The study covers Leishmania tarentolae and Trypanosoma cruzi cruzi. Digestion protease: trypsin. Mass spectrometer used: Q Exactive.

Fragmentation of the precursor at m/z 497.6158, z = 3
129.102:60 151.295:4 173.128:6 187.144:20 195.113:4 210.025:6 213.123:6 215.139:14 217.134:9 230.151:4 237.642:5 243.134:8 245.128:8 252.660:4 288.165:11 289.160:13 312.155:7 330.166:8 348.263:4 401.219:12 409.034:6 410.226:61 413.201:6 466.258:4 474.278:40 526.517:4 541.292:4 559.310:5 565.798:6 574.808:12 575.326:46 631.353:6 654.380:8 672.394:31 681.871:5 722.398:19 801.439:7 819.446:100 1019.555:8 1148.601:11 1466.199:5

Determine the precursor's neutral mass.
Taking the proton mass 1.00728 off the m/z and then multiplying by 3 gives 1489.826 Da.

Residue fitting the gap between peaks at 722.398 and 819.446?
The difference is 97.048, which corresponds to proline (P), residue mass 97.053.

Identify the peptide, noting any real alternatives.
  KTLESLPFTGKGGR (99%)

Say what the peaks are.
187.144: TL-CO internal
213.123: b2-NH3
215.139: TL internal
217.134: PF-CO internal
230.151: b2
237.642: y5(2+)
243.134: LE internal
245.128: PF internal
288.165: y6(2+)
289.160: y3
312.155: LES-H2O internal
330.166: LES internal
401.219: y8-H2O(2+)
410.226: y8(2+)
474.278: y5
541.292: b5-H2O
559.310: b5
565.798: y11-H2O(2+)
574.808: y11(2+)
575.326: y6
631.353: y12(2+)
654.380: b6-H2O
672.394: b6
681.871: y13(2+)
722.398: y7
801.439: y8-H2O
819.446: y8
1019.555: y10
1148.601: y11

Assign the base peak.
The peak at m/z 819.446 belongs to y8, i.e. the last 8 residues (PFTGKGGR), charge 1+.

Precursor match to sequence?
+0.2 ppm, based on a calculated m/z of 497.6157.